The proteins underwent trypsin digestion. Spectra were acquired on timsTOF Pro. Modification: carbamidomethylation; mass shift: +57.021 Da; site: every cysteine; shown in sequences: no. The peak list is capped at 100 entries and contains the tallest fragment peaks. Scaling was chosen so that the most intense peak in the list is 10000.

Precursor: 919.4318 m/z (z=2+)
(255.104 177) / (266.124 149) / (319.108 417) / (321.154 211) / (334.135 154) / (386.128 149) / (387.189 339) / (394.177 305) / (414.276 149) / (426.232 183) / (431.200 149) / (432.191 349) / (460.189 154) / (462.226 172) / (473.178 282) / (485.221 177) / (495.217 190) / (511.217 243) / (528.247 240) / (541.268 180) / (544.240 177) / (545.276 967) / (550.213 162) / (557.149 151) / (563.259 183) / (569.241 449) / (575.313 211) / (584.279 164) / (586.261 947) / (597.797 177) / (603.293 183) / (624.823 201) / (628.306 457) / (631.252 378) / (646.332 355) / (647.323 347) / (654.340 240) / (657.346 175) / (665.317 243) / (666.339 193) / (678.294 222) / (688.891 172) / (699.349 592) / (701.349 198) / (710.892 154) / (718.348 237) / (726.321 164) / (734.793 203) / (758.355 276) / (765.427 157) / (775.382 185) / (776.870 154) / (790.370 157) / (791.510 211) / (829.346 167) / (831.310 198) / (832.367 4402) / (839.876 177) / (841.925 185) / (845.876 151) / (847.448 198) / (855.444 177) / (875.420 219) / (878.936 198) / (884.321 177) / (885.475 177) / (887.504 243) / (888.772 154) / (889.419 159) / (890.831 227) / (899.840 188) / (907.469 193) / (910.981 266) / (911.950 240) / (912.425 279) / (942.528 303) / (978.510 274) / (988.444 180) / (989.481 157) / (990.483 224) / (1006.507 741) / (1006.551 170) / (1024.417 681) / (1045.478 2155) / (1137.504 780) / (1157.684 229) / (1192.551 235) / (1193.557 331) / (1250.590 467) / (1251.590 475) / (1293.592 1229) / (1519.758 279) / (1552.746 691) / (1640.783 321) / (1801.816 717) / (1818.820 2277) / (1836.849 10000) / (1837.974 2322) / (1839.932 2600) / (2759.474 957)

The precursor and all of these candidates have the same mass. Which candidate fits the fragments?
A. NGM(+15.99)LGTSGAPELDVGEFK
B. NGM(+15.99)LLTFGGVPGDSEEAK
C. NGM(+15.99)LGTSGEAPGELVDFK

Candidate B. The b and y ions that match come to 3 for A, 13 for B and 3 for C.

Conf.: high
Assignments:
563.259 y5
678.294 y6 +D
832.367 y8 +PG
988.444 y10 +GV
1045.478 y11 +G
1192.551 y12 +F
1293.592 y13 +T
1519.758 y15 +LL
319.108 b3 +NGM(+15.99)
432.191 b4 +L
545.276 b5 +L
646.332 b6 +T
1006.507 b10
528.247 b5-NH3
628.306 b6-H2O
775.382 b7-H2O
889.419 b9-H2O
989.481 b10-NH3
978.510 a10
1193.557 y12 13C
Likely co-fragmented peptide: CPSQLLLDEDGLTCSK/2 at m/z 918.43, with y3 394.177, b4 473.178, b5 586.261, b6 699.349, y10 1137.504, y11 1250.590